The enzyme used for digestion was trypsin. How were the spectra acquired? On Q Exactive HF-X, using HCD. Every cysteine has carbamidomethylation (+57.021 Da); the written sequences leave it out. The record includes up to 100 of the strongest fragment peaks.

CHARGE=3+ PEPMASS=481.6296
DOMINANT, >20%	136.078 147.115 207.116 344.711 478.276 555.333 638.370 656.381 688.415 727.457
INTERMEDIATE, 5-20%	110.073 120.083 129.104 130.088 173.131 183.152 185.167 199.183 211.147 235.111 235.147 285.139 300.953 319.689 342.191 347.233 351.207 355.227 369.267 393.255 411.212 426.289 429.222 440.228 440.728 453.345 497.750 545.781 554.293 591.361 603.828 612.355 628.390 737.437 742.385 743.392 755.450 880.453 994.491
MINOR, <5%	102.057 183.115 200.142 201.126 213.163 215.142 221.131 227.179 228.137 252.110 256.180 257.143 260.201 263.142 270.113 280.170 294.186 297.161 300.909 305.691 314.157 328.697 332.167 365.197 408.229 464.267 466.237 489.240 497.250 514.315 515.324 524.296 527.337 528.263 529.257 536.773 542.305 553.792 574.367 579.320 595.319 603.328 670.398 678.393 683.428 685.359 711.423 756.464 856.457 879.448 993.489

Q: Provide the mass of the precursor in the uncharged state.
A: Mass (neutral) 1441.867 Da, computed as (m/z − 1.00728) × 3.

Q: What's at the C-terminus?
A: The residue is lysine (K).

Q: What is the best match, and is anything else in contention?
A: {"RVLGETVPLMSLK": "probable, 90%"}

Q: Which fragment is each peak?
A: 688.42 [y6], 656.38 [b6], 638.37 [b6-H2O], 344.71 [y6^2+], 147.12 [y1], 555.33 [b5], 478.28 [y4], 727.46 [a7], 755.45 [b7], 129.10 [y1-H2O], 183.15 [int. PL-CO], 211.15 [int. PL], 120.08 [b2-NH3^2+], 130.09 [y1-NH3], 737.44 [b7-H2O], 591.36 [y5], 347.23 [y3], 185.17 [int. VL-CO], 319.69 [b6-H2O^2+], 628.39 [a6], 429.22 [int. PLMS], 426.29 [b4], 369.27 [b3], 173.13 [int. TV-CO], 342.19 [int. PLM], 213.16 [int. VL], 542.31 [int. PLMSL], 201.13 [int. TV], 260.20 [y2], 102.06 [imm(E)], 670.40 [y6-H2O], 527.34 [a5], 256.18 [b2], 328.70 [b6^2+], 183.12 [int. TV-H2O], 314.16 [int. LMS-H2O], 332.17 [int. LMS]
Further peaks fit a co-eluting peptide: AYVLNHYLDGFK, 3+, precursor 480.59. Ions: 235.11 [b2], 294.19 [y2], 351.21 [y3], 466.24 [y4], 579.32 [y5], 742.39 [y6], 879.45 [y7], 993.49 [y8]